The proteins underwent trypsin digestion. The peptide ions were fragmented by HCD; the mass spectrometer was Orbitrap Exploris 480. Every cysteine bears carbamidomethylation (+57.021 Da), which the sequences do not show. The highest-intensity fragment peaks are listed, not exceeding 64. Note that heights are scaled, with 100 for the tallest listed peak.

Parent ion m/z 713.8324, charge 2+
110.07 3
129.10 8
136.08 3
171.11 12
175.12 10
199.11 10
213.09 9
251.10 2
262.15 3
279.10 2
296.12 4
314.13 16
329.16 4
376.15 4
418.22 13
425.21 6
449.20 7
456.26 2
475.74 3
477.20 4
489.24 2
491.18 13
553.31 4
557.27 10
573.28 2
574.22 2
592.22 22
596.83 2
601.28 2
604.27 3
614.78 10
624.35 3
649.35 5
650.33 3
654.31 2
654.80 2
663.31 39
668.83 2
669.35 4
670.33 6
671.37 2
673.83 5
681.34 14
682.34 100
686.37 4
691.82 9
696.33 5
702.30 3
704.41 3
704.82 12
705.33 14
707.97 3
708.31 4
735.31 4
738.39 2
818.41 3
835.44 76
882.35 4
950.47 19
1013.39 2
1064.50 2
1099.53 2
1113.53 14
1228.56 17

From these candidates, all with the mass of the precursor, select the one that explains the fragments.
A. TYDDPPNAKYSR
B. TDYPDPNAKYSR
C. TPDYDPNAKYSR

C; TPDYDPNAKYSR.

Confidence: confident
Marked peaks: imm(Y) at 136.08, a2 at 171.11, y1 at 175.12, b2 at 199.11, internal PD at 213.09, internal YS at 251.10, y2 at 262.15, internal DY at 279.10, b3-H2O at 296.12, b3 at 314.13, internal PDY at 376.15, y7 2+ at 418.22, y3 at 425.21, a4 at 449.20, y8 2+ at 475.74, b4 at 477.20, internal PDYD at 491.18, y4 at 553.31, y9 2+ at 557.27, b5-H2O at 574.22, b5 at 592.22, y10 2+ at 614.78, y5 at 624.35, y11-H2O 2+ at 654.31, y11-H2O 2+ isotope at 654.80, y11 2+ at 663.31, p-H2O 2+ at 704.82, p-H2O 2+ isotope at 705.33, y6 at 738.39, y7-NH3 at 818.41, y7 at 835.44, y8 at 950.47, y9 at 1113.53, y10 at 1228.56